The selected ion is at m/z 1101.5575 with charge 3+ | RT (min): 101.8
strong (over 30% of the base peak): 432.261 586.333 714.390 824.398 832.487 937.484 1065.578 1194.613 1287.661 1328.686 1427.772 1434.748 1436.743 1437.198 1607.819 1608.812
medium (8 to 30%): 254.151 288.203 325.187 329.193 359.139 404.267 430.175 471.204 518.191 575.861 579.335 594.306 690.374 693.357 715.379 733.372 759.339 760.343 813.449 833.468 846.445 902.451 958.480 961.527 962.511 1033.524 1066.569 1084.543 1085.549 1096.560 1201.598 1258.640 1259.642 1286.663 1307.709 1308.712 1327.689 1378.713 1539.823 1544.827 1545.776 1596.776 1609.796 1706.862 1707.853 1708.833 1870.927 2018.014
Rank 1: KGFVPNMQVEGVFYVNDALEKLMFEELR
Est. probability: 99%
Elemental formula: C151H232N36O43S2
Precursor mass error: -0.3 ppm
Bond coverage: 14 of 27
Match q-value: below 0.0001
Protein's organism: Mus musculus
Observed mass: 3301.651 Da
Residues the ladder does not order: K1-V4, P5-Q8, V9-G11, F13-Y14, N16-D17, F24-E26, L27-R28
Fragment matches: {"288.203": "y2", "404.267": "a4", "432.261": "b4", "471.204": "int(PNMQ)", "594.306": "b11++", "693.357": "y5", "824.398": "y6", "902.451": "b8", "937.484": "y7", "1065.578": "y8", "1194.613": "y9", "1286.663": "b12", "1287.661": "b12 isotope", "1307.709": "y10", "1308.712": "y10 isotope", "1378.713": "y11", "1596.776": "b14", "1607.819": "y13", "1608.812": "y13 isotope", "1706.862": "y14", "1707.853": "y14 isotope"}

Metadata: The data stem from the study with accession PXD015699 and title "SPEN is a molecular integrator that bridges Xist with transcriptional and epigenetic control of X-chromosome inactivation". The sample analysed here came from Mus musculus. Sample details: material: nuclear extract; extract: GFP-trap immunoprecipitate. The proteins underwent trypsin digestion. Fragment spectra were generated by HCD and measured on Q Exactive HF-X.